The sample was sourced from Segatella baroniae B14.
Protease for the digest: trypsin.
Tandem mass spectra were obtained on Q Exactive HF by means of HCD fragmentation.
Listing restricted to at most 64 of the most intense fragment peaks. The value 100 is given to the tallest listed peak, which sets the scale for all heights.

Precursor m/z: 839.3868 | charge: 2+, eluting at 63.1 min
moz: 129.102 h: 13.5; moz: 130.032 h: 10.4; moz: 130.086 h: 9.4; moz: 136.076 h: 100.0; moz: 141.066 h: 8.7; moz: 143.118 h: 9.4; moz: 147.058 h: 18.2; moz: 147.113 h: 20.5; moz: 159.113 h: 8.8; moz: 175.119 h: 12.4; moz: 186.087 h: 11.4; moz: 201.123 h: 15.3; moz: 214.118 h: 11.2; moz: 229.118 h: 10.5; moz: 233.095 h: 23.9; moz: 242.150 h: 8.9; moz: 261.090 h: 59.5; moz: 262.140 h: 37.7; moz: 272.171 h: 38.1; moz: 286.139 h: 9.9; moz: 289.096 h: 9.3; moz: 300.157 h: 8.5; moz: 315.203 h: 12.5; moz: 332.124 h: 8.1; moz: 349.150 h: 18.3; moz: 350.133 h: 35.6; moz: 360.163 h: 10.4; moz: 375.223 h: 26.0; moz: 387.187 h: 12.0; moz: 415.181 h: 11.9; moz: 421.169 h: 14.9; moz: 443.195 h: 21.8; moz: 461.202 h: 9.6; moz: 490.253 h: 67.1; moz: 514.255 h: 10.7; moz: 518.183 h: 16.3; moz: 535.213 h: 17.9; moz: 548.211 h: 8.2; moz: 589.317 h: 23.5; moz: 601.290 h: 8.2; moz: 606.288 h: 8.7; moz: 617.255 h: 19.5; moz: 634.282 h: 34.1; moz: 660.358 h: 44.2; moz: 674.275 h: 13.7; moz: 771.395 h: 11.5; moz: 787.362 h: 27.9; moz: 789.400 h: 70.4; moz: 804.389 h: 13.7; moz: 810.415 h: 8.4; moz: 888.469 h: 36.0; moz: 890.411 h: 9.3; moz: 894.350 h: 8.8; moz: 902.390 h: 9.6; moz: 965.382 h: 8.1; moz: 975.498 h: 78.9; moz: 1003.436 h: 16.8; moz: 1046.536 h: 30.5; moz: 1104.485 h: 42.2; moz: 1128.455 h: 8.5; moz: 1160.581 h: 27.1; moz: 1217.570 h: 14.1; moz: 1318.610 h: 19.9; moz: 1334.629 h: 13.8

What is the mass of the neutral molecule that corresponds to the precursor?
It is 1676.759 Da, since (m/z − 1.00728) × 2 gives that value.

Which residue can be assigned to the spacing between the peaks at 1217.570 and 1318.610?
Delta = 101.040; match: threonine (T) (residue mass 101.048).

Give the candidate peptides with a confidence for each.
MEVTITTDNFESYK (99%)

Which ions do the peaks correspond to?
147.113 y1, 787.362 y6, 902.390 y7, 1003.436 y8, 1104.485 y9, 1217.570 y10, 1318.610 y11, 261.090 b2, 461.202 b4, 129.102 y1-18, 130.086 y1-17, 443.195 b4-18, 233.095 a2, 136.076 imm(Y)

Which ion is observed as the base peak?
That peak, m/z 136.076, is imm(Y): the immonium ion of tyrosine.

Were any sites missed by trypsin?
No, none.

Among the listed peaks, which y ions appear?
y1, y6, y7, y8, y9, y10 and y11.